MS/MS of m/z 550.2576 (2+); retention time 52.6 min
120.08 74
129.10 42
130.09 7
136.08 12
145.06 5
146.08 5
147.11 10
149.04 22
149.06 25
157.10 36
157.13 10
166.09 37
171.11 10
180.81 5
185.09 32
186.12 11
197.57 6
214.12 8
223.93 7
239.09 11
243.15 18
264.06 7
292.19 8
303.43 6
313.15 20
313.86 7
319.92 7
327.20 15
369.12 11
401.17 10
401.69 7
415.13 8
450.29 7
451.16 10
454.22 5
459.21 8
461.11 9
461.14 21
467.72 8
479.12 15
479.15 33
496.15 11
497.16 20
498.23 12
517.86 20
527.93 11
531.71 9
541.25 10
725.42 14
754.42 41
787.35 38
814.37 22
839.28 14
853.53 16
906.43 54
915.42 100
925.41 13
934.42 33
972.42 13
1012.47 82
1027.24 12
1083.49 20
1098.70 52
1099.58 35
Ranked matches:
* SPTDKSGNFF (0.99)
Modifications: none
Calculated mass: 1098.4982 Da
Mass error: +2.2 ppm
Explained intensity: 46%
Cleavages seen: 6 of 9
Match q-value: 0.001
Protein match: Transcriptional activator Myb (MYB, P10242)
Residues: 532-541
Protein's organism: Homo sapiens
Order taken from the database: K5-N8
Peak assignments:
immonium F 120.08
SG internal 145.06
a2 157.10
y1 166.09
b2 185.09
y2 313.15
b4 401.17
b9-NH3++ 459.21
b9++ 467.72
y9-NH3++ 498.23
precursor-H2O++ 541.25
b8 787.35
y7 814.37
a9 906.43
y8 915.42
b9 934.42
y9 1012.47

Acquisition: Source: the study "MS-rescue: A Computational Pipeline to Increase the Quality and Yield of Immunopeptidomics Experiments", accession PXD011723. The origin of the sample is Homo sapiens. Detergent lysis, W6/32 anti-HLA class I immunoprecipitation, acid elution, reversed-phase prefractionation pooled into two fractions (odd/even), nano-UPLC-MS/MS on Orbitrap Fusion Lumos, unspecific cleavage, label-free. The experiment did not involve protease digestion of the sample. Measured on Orbitrap Fusion Lumos.